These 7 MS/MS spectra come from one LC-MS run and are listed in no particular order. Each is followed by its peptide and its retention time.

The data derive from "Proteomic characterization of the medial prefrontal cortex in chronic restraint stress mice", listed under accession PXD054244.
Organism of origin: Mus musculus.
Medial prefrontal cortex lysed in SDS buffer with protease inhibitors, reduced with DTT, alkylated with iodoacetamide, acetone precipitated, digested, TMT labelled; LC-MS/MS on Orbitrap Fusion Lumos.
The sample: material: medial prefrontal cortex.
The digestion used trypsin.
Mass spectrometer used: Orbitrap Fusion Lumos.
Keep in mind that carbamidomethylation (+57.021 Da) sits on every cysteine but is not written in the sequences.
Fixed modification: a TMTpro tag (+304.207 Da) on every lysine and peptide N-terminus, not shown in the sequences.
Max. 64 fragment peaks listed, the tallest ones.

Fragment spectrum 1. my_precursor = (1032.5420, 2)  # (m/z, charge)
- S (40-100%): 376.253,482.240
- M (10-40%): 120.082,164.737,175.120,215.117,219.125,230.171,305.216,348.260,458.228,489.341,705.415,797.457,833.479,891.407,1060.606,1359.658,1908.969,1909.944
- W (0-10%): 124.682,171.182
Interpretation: ALSEQINIFFDYSGR
Probability correct: 99%
Peak annotations: [(175.120, "y1"), (482.240, "y4"), (891.407, "y7"), (1359.658, "y11"), (376.253, "b1"), (489.341, "b2"), (705.415, "b4"), (833.479, "b5"), (1060.606, "b7"), (215.117, "y2-NH3"), (348.260, "a1"), (458.228, "internal-LSEQ"), (120.082, "imm. F"), (305.216, "whole tag")]
Eluted at 58.0 min

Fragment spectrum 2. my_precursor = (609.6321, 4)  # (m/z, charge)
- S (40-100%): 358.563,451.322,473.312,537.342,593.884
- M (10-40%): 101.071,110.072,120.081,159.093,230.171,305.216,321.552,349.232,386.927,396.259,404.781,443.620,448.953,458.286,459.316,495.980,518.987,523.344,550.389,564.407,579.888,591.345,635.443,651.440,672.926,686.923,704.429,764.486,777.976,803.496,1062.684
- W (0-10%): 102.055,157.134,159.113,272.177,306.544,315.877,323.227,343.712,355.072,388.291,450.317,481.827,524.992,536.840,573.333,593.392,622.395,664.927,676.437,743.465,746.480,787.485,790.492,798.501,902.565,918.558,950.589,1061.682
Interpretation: KAHQLWLSVEALK
Probability correct: 99%
Peak annotations: [(451.322, "y1"), (564.407, "y2"), (635.443, "y3"), (764.486, "y4"), (950.589, "y6"), (404.781, "b2^2"), (473.312, "b3^2"), (315.877, "b3^3"), (537.342, "b4^2"), (358.563, "b4^3"), (593.884, "b5^2"), (396.259, "b5^3"), (686.923, "b6^2"), (458.286, "b6^3"), (743.465, "b7^2"), (495.980, "b7^3"), (524.992, "b8^3"), (746.480, "y4-H2O"), (777.976, "b8-H2O^2"), (101.071, "imm. Q"), (102.055, "imm. E"), (110.072, "imm. H"), (159.093, "imm. W"), (305.216, "whole tag")]
Probable co-eluting peptide: GQTLVVQFTVK/3 at m/z 610.05, with y2 550.389, b3 591.345, y3 651.440, b4 704.429, b5 803.496, b6 902.565
Eluted at 45.0 min

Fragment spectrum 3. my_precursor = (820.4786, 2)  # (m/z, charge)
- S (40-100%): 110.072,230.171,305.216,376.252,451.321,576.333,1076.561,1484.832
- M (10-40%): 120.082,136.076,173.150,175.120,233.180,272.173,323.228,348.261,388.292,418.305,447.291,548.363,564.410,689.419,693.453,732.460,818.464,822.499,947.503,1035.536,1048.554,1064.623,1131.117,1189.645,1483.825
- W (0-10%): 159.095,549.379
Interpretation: AAELEEELK
Probability correct: 99%
Peak annotations: [(451.321, "y1"), (564.410, "y2"), (693.453, "y3"), (822.499, "y4"), (1064.623, "y6"), (376.252, "b1"), (447.291, "b2"), (576.333, "b3"), (689.419, "b4"), (818.464, "b5"), (947.503, "b6"), (1076.561, "b7"), (1189.645, "b8"), (348.261, "a1"), (1048.554, "a7"), (305.216, "whole tag")]
Eluted at 41.0 min

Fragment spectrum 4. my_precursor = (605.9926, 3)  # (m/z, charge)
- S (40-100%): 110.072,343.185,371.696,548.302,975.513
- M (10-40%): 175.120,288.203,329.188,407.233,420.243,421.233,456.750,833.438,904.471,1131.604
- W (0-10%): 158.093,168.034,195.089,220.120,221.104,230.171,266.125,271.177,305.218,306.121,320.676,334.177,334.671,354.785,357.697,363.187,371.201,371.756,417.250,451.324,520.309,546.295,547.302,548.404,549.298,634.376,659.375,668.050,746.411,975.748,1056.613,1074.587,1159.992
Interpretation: DQHGVAASSLEELR
Probability correct: 99%
Peak annotations: [(175.120, "y1"), (288.203, "y2"), (417.250, "y3"), (546.295, "y4"), (659.375, "y5"), (746.411, "y6"), (833.438, "y7"), (904.471, "y8"), (975.513, "y9"), (1074.587, "y10"), (1131.604, "y11"), (420.243, "b1"), (548.302, "b2"), (343.185, "b3^2"), (371.696, "b4^2"), (421.233, "b5^2"), (456.750, "b6^2"), (158.093, "y1-NH3"), (271.177, "y2-NH3"), (334.177, "b3-H2O^2"), (334.671, "b3-NH3^2"), (520.309, "a2"), (195.089, "internal-HG"), (266.125, "internal-QH"), (110.072, "imm. H"), (305.218, "whole tag")]
Eluted at 29.6 min

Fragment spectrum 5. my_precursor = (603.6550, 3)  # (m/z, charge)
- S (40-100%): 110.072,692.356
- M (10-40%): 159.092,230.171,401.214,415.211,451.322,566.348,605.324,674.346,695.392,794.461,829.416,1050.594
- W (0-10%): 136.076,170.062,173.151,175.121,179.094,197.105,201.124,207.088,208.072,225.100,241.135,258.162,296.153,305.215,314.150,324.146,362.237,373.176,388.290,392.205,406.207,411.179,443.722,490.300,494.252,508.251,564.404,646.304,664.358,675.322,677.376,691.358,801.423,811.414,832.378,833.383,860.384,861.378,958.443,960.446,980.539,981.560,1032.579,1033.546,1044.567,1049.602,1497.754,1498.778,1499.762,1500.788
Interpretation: GQDSHWVEDK
Probability correct: 99%
Peak annotations: [(451.322, "y1"), (566.348, "y2"), (695.392, "y3"), (794.461, "y4"), (980.539, "y5"), (362.237, "b1"), (490.300, "b2"), (605.324, "b3"), (692.356, "b4"), (829.416, "b5"), (415.211, "b5^2"), (508.251, "b6^2"), (677.376, "y3-H2O"), (674.346, "b4-H2O"), (406.207, "b5-H2O^2"), (664.358, "a4"), (801.423, "a5"), (197.105, "internal-SH-CO"), (207.088, "internal-SH-H2O"), (225.100, "internal-SH"), (296.153, "internal-HW-CO"), (324.146, "internal-HW"), (411.179, "internal-SHW"), (110.072, "imm. H"), (159.092, "imm. W"), (305.215, "whole tag")]
Eluted at 27.0 min

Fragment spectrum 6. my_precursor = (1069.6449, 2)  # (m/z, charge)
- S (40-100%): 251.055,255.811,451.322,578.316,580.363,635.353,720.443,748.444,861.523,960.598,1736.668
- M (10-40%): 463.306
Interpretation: WSGLLVTVGEVLEK
Probability correct: 99%
Peak annotations: [(451.322, "y1"), (580.363, "y2"), (578.316, "b2"), (635.353, "b3"), (748.444, "b4"), (861.523, "b5"), (960.598, "b6"), (463.306, "a1"), (720.443, "a4")]
Eluted at 60.5 min

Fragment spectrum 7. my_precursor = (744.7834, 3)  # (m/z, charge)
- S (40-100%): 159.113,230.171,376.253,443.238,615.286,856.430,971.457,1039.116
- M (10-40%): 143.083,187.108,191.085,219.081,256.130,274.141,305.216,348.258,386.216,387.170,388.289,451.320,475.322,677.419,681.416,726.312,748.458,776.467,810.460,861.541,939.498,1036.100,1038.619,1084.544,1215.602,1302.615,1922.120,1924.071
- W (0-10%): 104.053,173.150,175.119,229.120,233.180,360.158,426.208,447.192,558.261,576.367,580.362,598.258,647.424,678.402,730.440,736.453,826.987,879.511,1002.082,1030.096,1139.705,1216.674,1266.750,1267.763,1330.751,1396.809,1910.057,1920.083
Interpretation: AVTTALKEETEK
Probability correct: 99%
Peak annotations: [(451.320, "y1"), (580.362, "y2"), (681.416, "y3"), (810.460, "y4"), (939.498, "y5"), (879.511, "y10^2"), (376.253, "b1"), (475.322, "b2"), (576.367, "b3"), (677.419, "b4"), (748.458, "b5"), (861.541, "b6"), (647.424, "b7^2"), (776.467, "b9^2"), (826.987, "b10^2"), (730.440, "b5-H2O"), (348.258, "a1"), (256.130, "internal-TTA-H2O"), (274.141, "internal-TTA"), (305.216, "whole tag")]
Eluted at 35.4 min